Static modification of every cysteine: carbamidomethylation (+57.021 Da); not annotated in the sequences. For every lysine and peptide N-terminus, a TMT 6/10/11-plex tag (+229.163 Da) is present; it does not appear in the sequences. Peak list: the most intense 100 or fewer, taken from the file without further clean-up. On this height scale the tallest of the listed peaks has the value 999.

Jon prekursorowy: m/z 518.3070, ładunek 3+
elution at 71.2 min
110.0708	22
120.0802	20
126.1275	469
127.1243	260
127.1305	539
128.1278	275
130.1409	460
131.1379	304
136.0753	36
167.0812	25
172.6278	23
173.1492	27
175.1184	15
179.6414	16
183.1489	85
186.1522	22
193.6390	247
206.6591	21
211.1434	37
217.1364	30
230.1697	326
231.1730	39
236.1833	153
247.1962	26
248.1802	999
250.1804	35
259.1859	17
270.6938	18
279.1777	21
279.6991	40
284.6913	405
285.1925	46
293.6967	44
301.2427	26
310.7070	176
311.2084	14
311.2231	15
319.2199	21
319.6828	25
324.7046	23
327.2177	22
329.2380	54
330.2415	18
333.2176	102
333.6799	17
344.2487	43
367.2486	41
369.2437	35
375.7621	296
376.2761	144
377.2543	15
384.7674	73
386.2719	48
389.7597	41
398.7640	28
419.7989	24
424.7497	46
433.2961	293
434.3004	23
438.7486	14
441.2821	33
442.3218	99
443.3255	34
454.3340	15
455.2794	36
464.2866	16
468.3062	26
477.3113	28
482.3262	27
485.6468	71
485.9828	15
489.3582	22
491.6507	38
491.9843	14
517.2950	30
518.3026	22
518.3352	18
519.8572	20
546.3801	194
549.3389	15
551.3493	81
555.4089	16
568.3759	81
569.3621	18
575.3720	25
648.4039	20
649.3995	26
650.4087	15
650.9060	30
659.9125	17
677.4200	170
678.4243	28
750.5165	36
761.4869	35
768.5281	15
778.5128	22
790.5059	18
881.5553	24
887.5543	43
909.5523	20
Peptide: RLS[Phospho]PIMLGK 99%
Mods: phosphorylation on S3
Precursor error: +0.9 ppm
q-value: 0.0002
Fragment assignments:
tag reporter 126.13
tag reporter 127.12
tag reporter 127.13
tag reporter 128.13
tag reporter 130.14
tag reporter 131.14
b1^2 193.64
tag ion 230.17
tag ion M+1 231.17
b2^2 250.18
b3-H3PO4^2 284.69
b3-H3PO4^2 M+1 285.19
b4-H3PO4^2 333.22
b3^2 333.68
y1 376.28
b1 386.27
b5-H3PO4^2 389.76
y2 433.30
y2 M+1 434.30
b5^2 438.75
b6-H3PO4^2 455.28
b2-NH3 482.33
p-H3PO4^3 485.65
p-H3PO4^3 M+1 485.98
p^3 518.30
y3 546.38
b3-H3PO4 568.38
y4 677.42
y4 M+1 678.42
b5-H3PO4 778.51
y5 790.51
y6 887.55
b6-H3PO4 909.55

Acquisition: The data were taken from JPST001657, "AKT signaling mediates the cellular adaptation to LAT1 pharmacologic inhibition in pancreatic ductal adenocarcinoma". Taxonomy: Homo sapiens. Protein digestion was performed with trypsin. The data come from Q Exactive.